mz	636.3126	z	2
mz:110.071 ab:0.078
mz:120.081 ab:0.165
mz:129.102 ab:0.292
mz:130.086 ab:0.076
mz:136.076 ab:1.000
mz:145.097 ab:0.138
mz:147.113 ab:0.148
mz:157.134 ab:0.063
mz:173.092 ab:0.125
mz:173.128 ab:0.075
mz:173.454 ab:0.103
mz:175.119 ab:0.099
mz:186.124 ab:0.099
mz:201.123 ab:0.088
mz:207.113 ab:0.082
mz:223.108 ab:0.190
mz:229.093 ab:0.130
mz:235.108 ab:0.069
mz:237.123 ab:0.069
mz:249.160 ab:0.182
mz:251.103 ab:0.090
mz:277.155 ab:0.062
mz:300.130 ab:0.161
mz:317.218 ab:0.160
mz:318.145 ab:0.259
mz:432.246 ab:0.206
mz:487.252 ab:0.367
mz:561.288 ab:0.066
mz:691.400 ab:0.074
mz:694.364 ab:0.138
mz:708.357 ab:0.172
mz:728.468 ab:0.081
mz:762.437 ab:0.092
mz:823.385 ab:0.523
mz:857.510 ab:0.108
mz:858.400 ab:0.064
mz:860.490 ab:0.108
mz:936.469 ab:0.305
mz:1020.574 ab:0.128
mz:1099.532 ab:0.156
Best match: ATYLDFEN[+0.9840]GIK - 99%
Formula: C58H86N12O20 | Calculated monoisotopic mass: 1270.6081 Da | Share of listed intensity explained: 61% | Source protein: Acetyl-coenzyme A carboxylase carboxyl transferase subunit alpha (accA, A0AA86E0I0) | Order taken from the database: A1-T2, G9-I10
Labelled peaks:
mz:110.071 ab:0.078 = ?
mz:120.081 ab:0.165 = Imm-F
mz:129.102 ab:0.292 = y1-H2O
mz:130.086 ab:0.076 = y1-NH3
mz:136.076 ab:1.000 = Imm-Y
mz:145.097 ab:0.138 = a2
mz:147.113 ab:0.148 = y1
mz:157.134 ab:0.063 = ?
mz:173.092 ab:0.125 = b2
mz:173.128 ab:0.075 = ?
mz:173.454 ab:0.103 = ?
mz:175.119 ab:0.099 = ?
mz:186.124 ab:0.099 = ?
mz:201.123 ab:0.088 = ?
mz:207.113 ab:0.082 = ?
mz:223.108 ab:0.190 = ?
mz:229.093 ab:0.130 = ?
mz:235.108 ab:0.069 = ?
mz:237.123 ab:0.069 = ?
mz:249.160 ab:0.182 = YL-CO internal
mz:251.103 ab:0.090 = ?
mz:277.155 ab:0.062 = YL internal
mz:300.130 ab:0.161 = ?
mz:317.218 ab:0.160 = y3
mz:318.145 ab:0.259 = b3-H2O
mz:432.246 ab:0.206 = y4
mz:487.252 ab:0.367 = ?
mz:561.288 ab:0.066 = y5
mz:691.400 ab:0.074 = ?
mz:694.364 ab:0.138 = ?
mz:708.357 ab:0.172 = y6
mz:728.468 ab:0.081 = ?
mz:762.437 ab:0.092 = ?
mz:823.385 ab:0.523 = y7
mz:857.510 ab:0.108 = ?
mz:858.400 ab:0.064 = ?
mz:860.490 ab:0.108 = ?
mz:936.469 ab:0.305 = y8
mz:1020.574 ab:0.128 = ?
mz:1099.532 ab:0.156 = y9

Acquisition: The study covers Sulfurospirillum multivorans and Sulfurospirillum cavolei NBRC 109482. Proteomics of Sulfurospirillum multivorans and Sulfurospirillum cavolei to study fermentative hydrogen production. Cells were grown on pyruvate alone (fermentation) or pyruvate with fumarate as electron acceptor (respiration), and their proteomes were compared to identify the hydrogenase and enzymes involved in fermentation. Experimental condition: material: cells; extract: crude extract, short SDS gel cleanup. Digest: trypsin. How were the spectra acquired? On Orbitrap Fusion, using HCD.